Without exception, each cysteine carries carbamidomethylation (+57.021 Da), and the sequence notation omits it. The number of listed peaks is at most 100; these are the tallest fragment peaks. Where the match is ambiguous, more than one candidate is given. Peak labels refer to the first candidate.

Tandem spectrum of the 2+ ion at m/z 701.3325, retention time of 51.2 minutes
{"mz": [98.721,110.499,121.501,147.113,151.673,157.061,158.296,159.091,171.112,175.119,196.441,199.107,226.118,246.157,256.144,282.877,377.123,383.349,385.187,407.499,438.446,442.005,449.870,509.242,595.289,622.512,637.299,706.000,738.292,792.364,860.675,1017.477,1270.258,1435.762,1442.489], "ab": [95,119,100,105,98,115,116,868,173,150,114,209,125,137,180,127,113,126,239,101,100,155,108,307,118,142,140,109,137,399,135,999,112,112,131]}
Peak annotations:
175.119  y1+
246.157  y2+
792.364  y7+
1017.477  y9+
509.242  y9++
199.107  b2+
385.187  b3+
171.112  a2+
226.118  int PQ
159.091  immonium W
Candidate: TPWPQGTECVAR
Probability: 90%
Other candidates: nothing close
PTMs: only the fixed ones
Formula: C60H92N18O19S
Monoisotopic mass: 1400.6507 Da
Bonds covered: 5 of 11
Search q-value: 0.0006
From protein: Tyrosine-protein kinase (CSK, A0A671WV05)
Protein positions: 13-24
Taxon: Sparus aurata
Precursor neutral mass: 1400.650 Da

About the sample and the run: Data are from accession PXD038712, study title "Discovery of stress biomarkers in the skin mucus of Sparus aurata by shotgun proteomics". The biological material was derived from Sparus aurata. Conditions of this sample: material: skin mucus; treatment: hypoxia. Proteolysis: trypsin. Instrument for these spectra: Q Exactive.